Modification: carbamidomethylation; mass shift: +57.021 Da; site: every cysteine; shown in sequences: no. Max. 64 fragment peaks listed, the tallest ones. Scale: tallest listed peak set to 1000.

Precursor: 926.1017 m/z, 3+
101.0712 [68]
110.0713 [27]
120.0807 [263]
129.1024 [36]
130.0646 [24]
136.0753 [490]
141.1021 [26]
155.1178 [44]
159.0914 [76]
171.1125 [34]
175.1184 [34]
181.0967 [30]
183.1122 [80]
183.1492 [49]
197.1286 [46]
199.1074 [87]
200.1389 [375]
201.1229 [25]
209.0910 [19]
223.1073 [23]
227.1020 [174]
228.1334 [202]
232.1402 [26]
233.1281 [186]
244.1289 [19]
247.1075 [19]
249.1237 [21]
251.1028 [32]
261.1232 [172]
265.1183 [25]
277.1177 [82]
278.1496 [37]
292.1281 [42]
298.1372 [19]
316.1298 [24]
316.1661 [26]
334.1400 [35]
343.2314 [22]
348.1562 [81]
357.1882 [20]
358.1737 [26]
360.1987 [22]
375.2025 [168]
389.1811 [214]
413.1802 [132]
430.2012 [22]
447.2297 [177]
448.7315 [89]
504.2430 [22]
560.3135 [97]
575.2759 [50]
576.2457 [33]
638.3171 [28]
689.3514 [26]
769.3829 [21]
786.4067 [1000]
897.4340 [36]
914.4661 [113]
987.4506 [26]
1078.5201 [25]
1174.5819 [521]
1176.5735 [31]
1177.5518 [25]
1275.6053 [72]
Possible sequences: {"NLFEAPEWYTSYTPYQPEISQGR": 0.99}
Mods: none; Calculated mass: 2775.2817 Da; Explained intensity: 91%; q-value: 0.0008; Observed mass: 2775.283 Da
Marked peaks: 786.4067 is y7 | 1174.5819 is y10 | 136.0753 is Y immonium | 200.1389 is a2 | 120.0807 is F immonium | 389.1811 is PYQ internal | 228.1334 is b2 | 233.1281 is PY-CO internal | 447.2297 is y4 | 227.1020 is PE internal | 261.1232 is PY internal | 375.2025 is b3 | 413.1802 is PEW internal | 914.4661 is y8 | 560.3135 is y5 | 448.7315 is y8-H2O(2+) | 199.1074 is TP internal | 277.1177 is FE internal | 348.1562 is FEA internal | 183.1122 is IS-H2O internal | 159.0914 is W immonium | 101.0712 is Q immonium | 575.2759 is b5 | 292.1281 is YQ internal | 897.4340 is y8-NH3 | 175.1184 is y1 | 171.1125 is TP-CO internal | 576.2457 is PEWY internal | 251.1028 is SY internal | 181.0967 is TP-H2O internal | 638.3171 is y11(2+) | 987.4506 is b8 | 358.1737 is b3-NH3 | 689.3514 is y6 | 232.1402 is y2 | 201.1229 is IS internal | 265.1183 is YT internal | 316.1298 is EW internal | 223.1073 is SY-CO internal | 504.2430 is b4 | 430.2012 is y4-NH3 | 360.1987 is y3 | 769.3829 is y7-NH3 | 249.1237 is FE-CO internal | 357.1882 is b3-H2O | 209.0910 is PE-H2O internal | 298.1372 is EAP internal | 247.1075 is YT-H2O internal

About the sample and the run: Cleavage enzyme: trypsin. Instrument = Q Exactive. Peaks come from MaxQuant's processed lists, in which most multiply charged fragments are given as 1+.